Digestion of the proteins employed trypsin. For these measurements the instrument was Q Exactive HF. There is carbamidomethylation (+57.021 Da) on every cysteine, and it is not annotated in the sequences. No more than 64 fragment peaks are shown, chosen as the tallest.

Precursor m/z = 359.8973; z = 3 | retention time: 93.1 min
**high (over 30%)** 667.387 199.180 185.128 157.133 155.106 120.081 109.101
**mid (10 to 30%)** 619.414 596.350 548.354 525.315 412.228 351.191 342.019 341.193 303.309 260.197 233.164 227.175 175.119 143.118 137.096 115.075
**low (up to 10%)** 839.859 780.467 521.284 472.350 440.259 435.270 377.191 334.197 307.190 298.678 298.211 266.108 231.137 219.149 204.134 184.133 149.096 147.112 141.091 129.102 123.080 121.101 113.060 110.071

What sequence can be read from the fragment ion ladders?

Neutral precursor mass: 1076.670 Da, from m/z 359.8973 at charge 3+.

y ladder, read from the C-terminal end, beginning with water plus a proton (19.018):
y1 147.112: +128.094 = K
y2 204.134: +57.022 = G
y3 341.193: +137.059 = H
y4 412.228: +71.035 = A
y5 525.315: +113.087 = L/I
y6 596.350: +71.035 = A
y7 667.387: +71.037 = A
y8 780.467: +113.080 = L/I
Remaining mass between the last y ion and MH+: 297.21 = an unassigned stretch

The b-ion series, read from the N-terminus, with a start of 1.007 (one proton):
b2 185.128: +184.121 = a gap, perhaps A + L/I
b3 298.211: +113.083 = L/I

Sequence with mass gaps: [184.121 Da]LLAALAHGK. L stands for leucine or isoleucine, which have the same mass.

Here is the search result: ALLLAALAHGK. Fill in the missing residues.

- AL: calculated 184.121, observed 184.121
Calculated mass 1076.671 Da; observed 1076.670 Da.

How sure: confident
Fragment ions: 110.071 (imm(H)) | 129.102 (y1-H2O) | 147.112 (y1) | 157.133 (a2) | 185.128 (b2) | 204.134 (y2) | 298.211 (b3) | 298.678 (y6 2+) | 334.197 (y7 2+) | 341.193 (y3) | 412.228 (y4) | 525.315 (y5) | 596.350 (y6) | 667.387 (y7) | 780.467 (y8)